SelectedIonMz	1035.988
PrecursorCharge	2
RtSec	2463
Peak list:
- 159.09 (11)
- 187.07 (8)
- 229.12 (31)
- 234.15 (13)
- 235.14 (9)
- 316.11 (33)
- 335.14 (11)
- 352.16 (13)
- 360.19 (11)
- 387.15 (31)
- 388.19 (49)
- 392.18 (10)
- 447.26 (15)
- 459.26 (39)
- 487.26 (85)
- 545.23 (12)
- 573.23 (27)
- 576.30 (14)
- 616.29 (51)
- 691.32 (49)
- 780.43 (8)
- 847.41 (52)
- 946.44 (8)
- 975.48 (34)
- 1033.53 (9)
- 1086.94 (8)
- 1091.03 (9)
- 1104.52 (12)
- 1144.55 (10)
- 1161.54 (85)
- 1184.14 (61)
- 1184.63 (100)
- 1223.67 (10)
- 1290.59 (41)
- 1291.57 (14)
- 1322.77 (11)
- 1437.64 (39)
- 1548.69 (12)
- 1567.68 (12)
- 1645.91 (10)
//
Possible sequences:
* QLYVEFEGEQGVDEGGVSK isolated at M+1 0.90
Calculated monoisotopic mass: 2068.9589 Da
Share of listed intensity explained: 59%
Bond coverage: 10 of 18
Protein: Ubiquitin-protein ligase E3A (UBE3A, Q05086)
Measured neutral mass: 2069.961 Da (M+1 peak)
Fragment assignments: 187.07 = internal EG, 229.12 = internal VE, 234.15 = y2, 316.11 = internal EGE, 388.19 = b3-NH3, 392.18 = internal YVE, 447.26 = y5, 487.26 = b4-NH3, 576.30 = y6, 616.29 = b5-NH3, 691.32 = y7, 847.41 = y9, 975.48 = y10, 1104.52 = y11, 1161.54 = y12, 1290.59 = y13, 1437.64 = y14, 1548.69 = y15-H2O

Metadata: The origin of the sample is Homo sapiens. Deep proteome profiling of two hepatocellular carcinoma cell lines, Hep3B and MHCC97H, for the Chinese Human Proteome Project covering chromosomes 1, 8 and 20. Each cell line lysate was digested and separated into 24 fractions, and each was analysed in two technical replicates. The sample: run type: fraction series; strain: MHCC97H; material: cells; health: hepatocellular carcinoma; method: Q Exactive, data-dependent LC-MS/MS; fraction: fraction 20. Dissociation method: HCD.